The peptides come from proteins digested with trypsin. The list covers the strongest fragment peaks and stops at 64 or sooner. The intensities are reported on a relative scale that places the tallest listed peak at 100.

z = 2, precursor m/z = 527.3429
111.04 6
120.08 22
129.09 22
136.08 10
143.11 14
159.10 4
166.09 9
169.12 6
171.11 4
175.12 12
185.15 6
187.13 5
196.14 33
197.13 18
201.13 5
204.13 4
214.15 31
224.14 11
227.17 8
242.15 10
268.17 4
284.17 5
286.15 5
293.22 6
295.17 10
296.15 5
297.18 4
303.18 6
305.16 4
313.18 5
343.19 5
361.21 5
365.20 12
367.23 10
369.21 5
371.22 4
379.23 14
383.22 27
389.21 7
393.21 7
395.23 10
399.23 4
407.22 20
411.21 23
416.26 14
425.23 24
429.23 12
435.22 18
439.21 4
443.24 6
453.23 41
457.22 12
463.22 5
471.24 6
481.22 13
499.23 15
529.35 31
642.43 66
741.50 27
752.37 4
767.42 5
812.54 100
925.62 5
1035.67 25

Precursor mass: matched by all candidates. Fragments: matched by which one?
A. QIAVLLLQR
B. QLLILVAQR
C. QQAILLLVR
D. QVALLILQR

It's A: QIAVLLLQR. The matched b and y ions number 10 for A, 5 for B, 2 for C and 6 for D.

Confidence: 99%
Fragment ions: y1 = 175.12; a2 = 214.15; b2-H2O = 224.14; b2 = 242.15; y2-NH3 = 286.15; b3-H2O = 295.17; y2 = 303.18; b3 = 313.18; b4-NH3 = 395.23; y3-NH3 = 399.23; y3 = 416.26; y4 = 529.35; y5 = 642.43; y6 = 741.50; y7 = 812.54; y8 = 925.62